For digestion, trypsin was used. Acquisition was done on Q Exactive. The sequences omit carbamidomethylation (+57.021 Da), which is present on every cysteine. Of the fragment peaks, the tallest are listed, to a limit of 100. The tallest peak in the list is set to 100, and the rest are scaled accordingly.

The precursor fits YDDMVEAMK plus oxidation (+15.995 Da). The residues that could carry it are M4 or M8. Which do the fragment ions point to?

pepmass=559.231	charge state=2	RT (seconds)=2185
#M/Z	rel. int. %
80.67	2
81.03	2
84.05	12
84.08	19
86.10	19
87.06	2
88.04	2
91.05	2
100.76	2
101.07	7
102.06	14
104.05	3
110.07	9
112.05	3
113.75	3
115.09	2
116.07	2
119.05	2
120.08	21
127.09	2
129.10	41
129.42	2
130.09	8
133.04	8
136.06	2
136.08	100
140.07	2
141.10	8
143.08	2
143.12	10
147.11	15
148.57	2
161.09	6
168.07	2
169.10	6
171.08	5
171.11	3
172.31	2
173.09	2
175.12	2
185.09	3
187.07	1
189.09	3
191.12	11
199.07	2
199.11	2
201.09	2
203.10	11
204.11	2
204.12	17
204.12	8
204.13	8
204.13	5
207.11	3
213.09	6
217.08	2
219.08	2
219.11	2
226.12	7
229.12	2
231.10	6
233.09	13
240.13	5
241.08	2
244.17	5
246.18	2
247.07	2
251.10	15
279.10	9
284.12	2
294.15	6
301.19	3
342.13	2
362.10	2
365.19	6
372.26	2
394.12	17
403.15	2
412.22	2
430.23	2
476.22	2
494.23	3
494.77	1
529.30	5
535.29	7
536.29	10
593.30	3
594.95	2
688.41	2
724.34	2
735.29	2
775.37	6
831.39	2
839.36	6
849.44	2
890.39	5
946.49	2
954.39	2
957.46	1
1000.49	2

y2 at 294.15, y3 at 365.19 and y4 at 494.23 can be explained by M8 but not by M4. Site: M8. Peptide: YDDMVEAM(ox)K.

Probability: 99%
Assigned peaks: immonium E-H2O 84.05, immonium K-NH3 84.08, immonium D 88.04, immonium E 102.06, immonium M 104.05, y1-H2O 129.10, y1-NH3 130.09, immonium Y 136.08, y1 147.11, a2 251.10, b2 279.10, y2 294.15, y3-CH4SO 301.19, internal DDM 362.10, y3 365.19, b3 394.12, y4-CH4SO 430.23, y4-H2O 476.22, y4 494.23, y5-CH4SO 529.30, y5 593.30, y6 724.34, y7-CH4SO 775.37, y7 839.36, y8-CH4SO 890.39, y8 954.39